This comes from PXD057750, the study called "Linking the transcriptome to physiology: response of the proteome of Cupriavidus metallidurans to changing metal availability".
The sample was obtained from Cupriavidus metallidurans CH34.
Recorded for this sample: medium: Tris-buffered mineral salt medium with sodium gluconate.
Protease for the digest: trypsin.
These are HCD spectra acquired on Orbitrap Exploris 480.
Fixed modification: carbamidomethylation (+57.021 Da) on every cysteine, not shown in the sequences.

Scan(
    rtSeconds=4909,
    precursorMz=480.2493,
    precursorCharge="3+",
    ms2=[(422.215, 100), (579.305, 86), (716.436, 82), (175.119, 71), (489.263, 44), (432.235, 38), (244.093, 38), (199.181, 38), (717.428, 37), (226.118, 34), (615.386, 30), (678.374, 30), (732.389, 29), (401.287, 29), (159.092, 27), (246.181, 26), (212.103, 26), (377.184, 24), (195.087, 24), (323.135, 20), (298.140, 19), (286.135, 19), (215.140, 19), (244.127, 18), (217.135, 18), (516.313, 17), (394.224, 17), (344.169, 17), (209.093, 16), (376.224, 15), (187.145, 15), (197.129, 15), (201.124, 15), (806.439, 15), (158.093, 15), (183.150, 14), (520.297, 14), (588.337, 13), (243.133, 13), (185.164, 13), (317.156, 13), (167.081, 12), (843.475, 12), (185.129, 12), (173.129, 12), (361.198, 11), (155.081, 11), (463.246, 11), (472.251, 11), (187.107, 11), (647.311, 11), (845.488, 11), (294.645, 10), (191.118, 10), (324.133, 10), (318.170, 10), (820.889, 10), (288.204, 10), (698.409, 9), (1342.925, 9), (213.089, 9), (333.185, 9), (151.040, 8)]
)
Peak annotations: [(175.119, "y1"), (361.198, "y2"), (432.235, "y3"), (579.305, "y4"), (678.374, "y5"), (806.439, "y6"), (195.087, "b2"), (422.215, "b4"), (317.156, "b6^2"), (158.093, "y1-NH3"), (344.169, "y2-NH3"), (159.092, "imm. W")]
Peptide: HGLNPNQVFAWR
Probability correct: 99%
Runners-up: none in contention
Formula: C66H95N21O16; Theoretical neutral mass: 1437.7266 Da; Intensity explained: 32%; Species: Cupriavidus metallidurans; Measured neutral mass: 1437.726 Da; Stretches of unproven order: H1-G2, L3-N4, P5-N6